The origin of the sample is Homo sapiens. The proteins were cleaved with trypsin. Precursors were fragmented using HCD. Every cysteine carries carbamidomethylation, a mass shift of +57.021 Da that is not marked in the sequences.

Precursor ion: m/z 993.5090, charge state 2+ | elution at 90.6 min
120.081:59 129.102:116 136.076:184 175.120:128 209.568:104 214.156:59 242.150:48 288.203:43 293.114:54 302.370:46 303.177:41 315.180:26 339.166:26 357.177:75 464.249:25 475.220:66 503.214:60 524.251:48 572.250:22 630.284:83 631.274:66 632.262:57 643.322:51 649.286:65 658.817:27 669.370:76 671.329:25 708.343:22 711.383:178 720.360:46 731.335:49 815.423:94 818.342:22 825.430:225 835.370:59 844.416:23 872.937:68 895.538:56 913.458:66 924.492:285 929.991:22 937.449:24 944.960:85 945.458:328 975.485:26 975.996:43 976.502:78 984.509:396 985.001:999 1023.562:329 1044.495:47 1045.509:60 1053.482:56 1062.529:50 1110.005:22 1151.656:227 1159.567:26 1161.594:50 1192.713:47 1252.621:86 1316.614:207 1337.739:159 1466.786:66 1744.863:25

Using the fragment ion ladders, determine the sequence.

Neutral mass 1985.003 Da (precursor m/z 993.5090, 2+).

Series: y; read from: C-terminus; start: water plus a proton (19.018):
y1 175.120: +156.102 = R
y2 288.203: +113.083 = L/I
y? 711.383: +423.180 = an unresolved gap
y? 825.430: +114.047 = N
y? 924.492: +99.062 = V
y? 1023.562: +99.070 = V
y? 1151.656: +128.094 = K
y? 1337.739: +186.083 = W
y? 1466.786: +129.047 = E
y? 1744.863: +278.077 = perhaps D + Y, or M + M(+15.99) (order unknown)
Remainder from the last y ion to MH+: 241.15 = perhaps L/I + Q (order unknown)

Reading from the N-terminal end, the b series starts at a proton (1.007):
b2 242.150: +241.143 = perhaps L/I + Q (order unknown)
b3 357.177: +115.027 = D
b5 649.286: +292.109 = perhaps E + Y (order unknown)
b6 835.370: +186.084 = W
b8 1062.529: +227.159 = perhaps K + V (order unknown)
b9 1161.594: +99.065 = V

b 357.177 plus y 1466.786 differs from the neutral mass plus two protons by 163.05 = Y

Putting the steps together: <241.143>DYEWKVVN<423.180>LR. This is not a full sequence. Mass does not tell L from I, so L stands for either.

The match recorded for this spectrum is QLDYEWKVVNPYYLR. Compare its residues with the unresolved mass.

QL accounts for the 241.143 gap (calc. 241.143).
PYY accounts for the 423.180 gap (calc. 423.179).
Peptide mass: 1985.005 Da (calculated).

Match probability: 0.99
Peak labels:
imm Y	136.076
y(1)	175.120
a(2)	214.156
b(2)	242.150
y(2)	288.203
int YE	293.114
int WK	315.180
b(3)-18	339.166
b(3)	357.177
b(4)-17	503.214
b(5)-18	631.274
b(5)-17	632.262
b(5)	649.286
y(10)^2	669.370
y(5)	711.383
y(12)^2	815.423
b(6)-17	818.342
y(6)	825.430
b(6)	835.370
y(13)^2	872.937
y(7)	924.492
b(7)-18	945.458
precursor-18^2	984.509
precursor-17^2	985.001
y(8)	1023.562
b(8)-17	1045.509
b(8)	1062.529
y(9)	1151.656
b(9)	1161.594
y(10)	1337.739
y(11)	1466.786
y(13)	1744.863